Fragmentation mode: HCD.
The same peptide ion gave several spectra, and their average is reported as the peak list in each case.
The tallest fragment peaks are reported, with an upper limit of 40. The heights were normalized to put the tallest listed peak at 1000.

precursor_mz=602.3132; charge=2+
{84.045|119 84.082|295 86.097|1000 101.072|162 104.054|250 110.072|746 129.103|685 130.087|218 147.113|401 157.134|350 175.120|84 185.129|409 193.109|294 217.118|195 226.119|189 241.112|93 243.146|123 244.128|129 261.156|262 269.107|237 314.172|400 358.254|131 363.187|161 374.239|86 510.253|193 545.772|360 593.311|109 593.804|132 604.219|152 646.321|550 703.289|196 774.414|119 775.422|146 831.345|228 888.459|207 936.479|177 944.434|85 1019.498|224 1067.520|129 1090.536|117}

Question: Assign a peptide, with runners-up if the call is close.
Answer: IAMNKPWSEK
Confidence: almost certain, 99%
Not ruled out: none close

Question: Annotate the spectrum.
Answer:
86.097: immonium L/I
129.103: y1-H2O
646.321: y5
185.129: b2
147.113: y1
545.772: y9²⁺
157.134: a2
84.082: immonium K-NH3
104.054: immonium M
1019.498: y8
130.087: y1-NH3
888.459: y7
510.253: y8²⁺
363.187: y3
593.804: prec-NH3²⁺
243.146: int NK
84.045: immonium E-H2O
774.414: y6
1090.536: y9
593.311: prec-H2O²⁺